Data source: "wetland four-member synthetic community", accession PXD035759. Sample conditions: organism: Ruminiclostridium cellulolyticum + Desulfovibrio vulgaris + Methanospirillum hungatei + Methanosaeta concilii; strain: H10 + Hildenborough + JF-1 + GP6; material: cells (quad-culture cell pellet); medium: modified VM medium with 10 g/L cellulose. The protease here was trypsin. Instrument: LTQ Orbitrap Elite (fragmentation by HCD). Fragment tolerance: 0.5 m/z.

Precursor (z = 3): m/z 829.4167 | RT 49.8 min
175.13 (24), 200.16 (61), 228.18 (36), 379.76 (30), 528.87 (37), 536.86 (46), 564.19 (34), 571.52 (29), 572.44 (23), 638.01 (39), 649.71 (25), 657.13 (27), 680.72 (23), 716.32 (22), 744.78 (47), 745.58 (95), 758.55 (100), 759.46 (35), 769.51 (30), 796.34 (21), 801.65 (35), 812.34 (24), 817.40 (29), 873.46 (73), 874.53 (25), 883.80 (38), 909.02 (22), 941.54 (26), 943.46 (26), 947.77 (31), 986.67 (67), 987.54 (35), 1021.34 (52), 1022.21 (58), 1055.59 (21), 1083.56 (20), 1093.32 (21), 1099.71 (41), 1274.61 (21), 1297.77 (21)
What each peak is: 758.55: y7; 873.46: y8 or b8; 986.67: y9; 1099.71: y10; 638.01: b12++; 759.46: y7 13C; 987.54: y9 13C; 379.76: y7++; 175.13: y1; 1055.59: b10-NH3; 1274.61: b12
Proposed sequence: ISNPDM[+15.9949]QAQAAMLIIDPSTGQIR
Estimated probability: 45%
Other candidates: ISNPDMQAQAAM[+15.9949]LIIDPSTGQIR [45%]
The peaks do not settle the modification site.
Species: Ruminiclostridium cellulolyticum
Precursor neutral mass: 2485.228 Da